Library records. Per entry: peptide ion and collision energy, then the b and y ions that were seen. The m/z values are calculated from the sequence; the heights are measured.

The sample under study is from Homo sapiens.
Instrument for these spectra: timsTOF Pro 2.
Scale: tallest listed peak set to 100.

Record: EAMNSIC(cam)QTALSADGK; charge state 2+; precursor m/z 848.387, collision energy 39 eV
mz=204.134 int=19 [y2]
mz=319.161 int=24 [y3]
mz=332.127 int=23 [b3]
mz=390.198 int=21 [y4]
mz=446.170 int=27 [b4]
mz=477.230 int=100 [y5]
mz=533.202 int=54 [b5]
mz=590.314 int=47 [y6]
mz=646.286 int=22 [b6]
mz=661.352 int=48 [y7]
mz=762.399 int=57 [y8]
mz=806.317 int=11 [b7]
mz=890.458 int=44 [y9]
mz=934.376 int=19 [b8]
mz=1035.423 int=7 [b9]
mz=1050.488 int=48 [y10]
mz=1106.460 int=18 [b10]
mz=1163.573 int=14 [y11]
mz=1219.545 int=11 [b11]
mz=1250.604 int=8 [y12]
mz=1306.577 int=13 [b12]
mz=1364.647 int=10 [y13]
mz=1492.641 int=15 [b14]
mz=1495.688 int=6 [y14]

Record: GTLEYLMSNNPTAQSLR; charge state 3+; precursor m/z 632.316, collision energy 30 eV
mz=272.160 int=51 [b3]
mz=375.235 int=63 [y3]
mz=386.719 int=100 [y7++]
mz=401.203 int=92 [b4]
mz=500.762 int=72 [y9++]
mz=503.294 int=87 [y4]
mz=564.266 int=86 [b5]
mz=574.331 int=45 [y5]
mz=666.340 int=66 [y12++]
mz=675.378 int=77 [y6]
mz=772.431 int=71 [y7]
mz=808.391 int=71 [b7]
mz=812.393 int=90 [y14++]
mz=886.474 int=81 [y8]
mz=895.423 int=49 [b8]
mz=1000.517 int=69 [y9]
mz=1087.549 int=84 [y10]
mz=1218.590 int=40 [y11]

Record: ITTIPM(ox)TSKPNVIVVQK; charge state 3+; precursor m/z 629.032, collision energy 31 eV
mz=275.171 int=27 [y2]
mz=316.187 int=38 [b3]
mz=429.271 int=19 [b4]
mz=473.308 int=34 [y4]
mz=586.392 int=21 [y5]
mz=680.387 int=30 [y12++]
mz=728.913 int=100 [y13++]
mz=785.455 int=30 [y14++]
mz=835.979 int=33 [y15++]
mz=886.503 int=21 [y16++]
mz=896.556 int=11 [y8]
mz=1024.651 int=29 [y9]
mz=1212.731 int=25 [y11]